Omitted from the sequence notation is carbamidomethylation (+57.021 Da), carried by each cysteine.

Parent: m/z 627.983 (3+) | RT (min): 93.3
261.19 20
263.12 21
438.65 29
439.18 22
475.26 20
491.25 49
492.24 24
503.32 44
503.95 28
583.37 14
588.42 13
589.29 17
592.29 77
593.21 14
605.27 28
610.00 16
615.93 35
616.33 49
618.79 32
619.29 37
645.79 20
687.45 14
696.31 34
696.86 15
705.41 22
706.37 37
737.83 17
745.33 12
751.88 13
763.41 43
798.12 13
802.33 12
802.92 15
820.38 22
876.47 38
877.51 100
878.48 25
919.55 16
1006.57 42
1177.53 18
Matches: {"QTYVLTGIEGDLTTEGGK": "99%"}
Elemental formula: C81H132N20O31
Calculated mass: 1880.9367 Da
Intensity explained: 64%
Bond coverage: 10 of 17
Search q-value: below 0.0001
Source protein: Uncharacterized protein (AB1Y20_017967, A0AB34JM48)
Position in protein: 138-155
Measured neutral mass: 1880.927 Da
Residues the ladder does not order: Q1-L5, T14-E15, G16-K18
Assignments: 261.19 y3, 491.25 y5, 592.29 y6, 705.41 y7, 820.38 y8, 439.18 y9++, 1006.57 y10, 503.95 y10++, 605.27 b5, 706.37 b6, 763.41 b7, 876.47 b8, 503.32 b9++, 1177.53 b11, 645.79 b12++, 475.26 b4-NH3, 737.83 b14-H2O++, 696.31 b13++ or y14++, 745.33 y15++ or b7-H2O, 802.33 y8-H2O or b15-H2O++, 877.51 y17++ or y9, 593.21 y6 isotope

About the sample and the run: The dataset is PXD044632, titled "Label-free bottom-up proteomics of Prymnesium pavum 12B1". This sample is of Prymnesium parvum origin. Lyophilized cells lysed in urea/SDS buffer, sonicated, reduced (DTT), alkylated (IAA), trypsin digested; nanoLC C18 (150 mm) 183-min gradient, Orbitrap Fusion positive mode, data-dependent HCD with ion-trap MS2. Sample conditions: strain: 12B1; material: lyophilized cell pellet; extract: tryptic peptides (urea/SDS lysate). Cleaved with trypsin. Mass spectrometer Orbitrap Fusion, fragmentation CID. Low-resolution MS/MS; allow 0.5 m/z on fragment masses.